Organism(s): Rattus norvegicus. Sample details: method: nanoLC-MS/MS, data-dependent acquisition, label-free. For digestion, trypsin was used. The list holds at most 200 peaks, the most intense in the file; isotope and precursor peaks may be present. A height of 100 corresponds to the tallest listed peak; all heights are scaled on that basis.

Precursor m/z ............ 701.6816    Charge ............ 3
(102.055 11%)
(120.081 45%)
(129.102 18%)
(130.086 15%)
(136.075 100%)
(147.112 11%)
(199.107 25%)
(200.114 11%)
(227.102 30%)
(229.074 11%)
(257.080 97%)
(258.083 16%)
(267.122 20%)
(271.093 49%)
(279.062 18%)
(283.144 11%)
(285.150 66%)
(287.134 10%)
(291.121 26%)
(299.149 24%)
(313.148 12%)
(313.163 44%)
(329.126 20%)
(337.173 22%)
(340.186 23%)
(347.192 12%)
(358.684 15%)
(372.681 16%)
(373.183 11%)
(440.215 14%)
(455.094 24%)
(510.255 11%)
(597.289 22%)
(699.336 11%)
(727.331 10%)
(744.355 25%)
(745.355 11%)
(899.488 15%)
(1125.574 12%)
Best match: (carb)-RHPYFYAPELLYYAEK
Probability: 0.90
Theoretical neutral mass: 2102.0262 Da; Precursor error: -1.5 ppm; Matched intensity: 47%; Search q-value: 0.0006; Source protein: Albumin (Alb, P02770); Protein positions: 169-184; Observed mass: 2102.023 Da; Order taken from the database: P3-Y4, Y6-A7, P8-E9, L10-Y12, A14-E15
Peak annotations: [(136.08, "Imm-Y"), (120.08, "Imm-F"), (744.36, "b5+"), (299.15, "b4++"), (340.19, "int PEL"), (597.29, "b4+"), (337.17, "b2+"), (129.10, "y1-H2O+"), (372.68, "b5++"), (130.09, "y1-NH3+"), (899.49, "y7+"), (440.22, "int LYY"), (347.19, "y3+"), (1125.57, "y9+"), (745.36, "b5+ isotope"), (200.11, "b1+"), (147.11, "y1+"), (373.18, "b5++ isotope"), (102.06, "Imm-E"), (510.26, "y4+"), (727.33, "b5-NH3+")]